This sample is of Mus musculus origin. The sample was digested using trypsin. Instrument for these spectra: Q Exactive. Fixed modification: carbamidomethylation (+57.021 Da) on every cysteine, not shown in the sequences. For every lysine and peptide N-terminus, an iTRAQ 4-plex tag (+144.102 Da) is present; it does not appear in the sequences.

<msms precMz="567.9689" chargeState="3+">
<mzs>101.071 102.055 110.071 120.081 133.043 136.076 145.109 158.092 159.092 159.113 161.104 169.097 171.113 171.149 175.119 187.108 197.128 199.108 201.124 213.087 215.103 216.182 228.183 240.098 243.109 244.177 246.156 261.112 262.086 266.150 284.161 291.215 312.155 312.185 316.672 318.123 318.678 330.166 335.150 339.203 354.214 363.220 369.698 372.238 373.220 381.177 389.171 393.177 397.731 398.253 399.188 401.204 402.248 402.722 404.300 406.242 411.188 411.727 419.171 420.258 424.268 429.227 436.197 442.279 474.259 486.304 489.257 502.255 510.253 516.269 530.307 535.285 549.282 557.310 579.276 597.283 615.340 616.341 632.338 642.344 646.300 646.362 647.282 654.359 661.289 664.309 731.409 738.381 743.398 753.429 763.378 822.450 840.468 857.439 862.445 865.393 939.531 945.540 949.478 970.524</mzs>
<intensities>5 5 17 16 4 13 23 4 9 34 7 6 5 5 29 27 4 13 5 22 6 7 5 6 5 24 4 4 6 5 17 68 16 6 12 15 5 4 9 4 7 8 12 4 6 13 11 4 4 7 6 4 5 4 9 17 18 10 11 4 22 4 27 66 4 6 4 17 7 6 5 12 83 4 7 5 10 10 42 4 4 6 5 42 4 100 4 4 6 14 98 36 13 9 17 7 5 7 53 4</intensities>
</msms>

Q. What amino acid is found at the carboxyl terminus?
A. Arginine (R).

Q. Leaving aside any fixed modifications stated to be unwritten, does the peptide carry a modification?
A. Yes, report deamidation on N5.

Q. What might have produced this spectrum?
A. VPTPN[+0.9840]VSVVDLTCR
How sure: very high, 98%

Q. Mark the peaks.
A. 133.043 is imm C(cam) | 145.109 is cleaved tag | 158.092 is y1-NH3 | 159.113 is int VS-CO | 169.097 is int VS-H2O | 171.113 is int PT-CO | 175.119 is y1 | 187.108 is int VS | 199.108 is int PT | 213.087 is int PN[+0.9840] | 215.103 is int N[+0.9840]V | 216.182 is a1 | 244.177 is b1 | 262.086 is int TC | 312.155 is int PN[+0.9840]V | 318.123 is y2-NH3 | 330.166 is int DLT | 335.150 is y2 | 399.188 is int PN[+0.9840]VS | 401.204 is int N[+0.9840]VSV | 411.188 is int PTPN[+0.9840] | 419.171 is y3-NH3 | 424.268 is b3-H2O | 436.197 is y3 | 442.279 is b3 | 510.253 is int PTPN[+0.9840]V | 516.269 is y9-NH3^2 | 549.282 is y4 | 646.300 is y5-H2O | 647.282 is y5-NH3 | 654.359 is b5 | 664.309 is y5 | 753.429 is b6 | 763.378 is y6 | 822.450 is b7-H2O | 862.445 is y7 | 939.531 is b8 | 949.478 is y8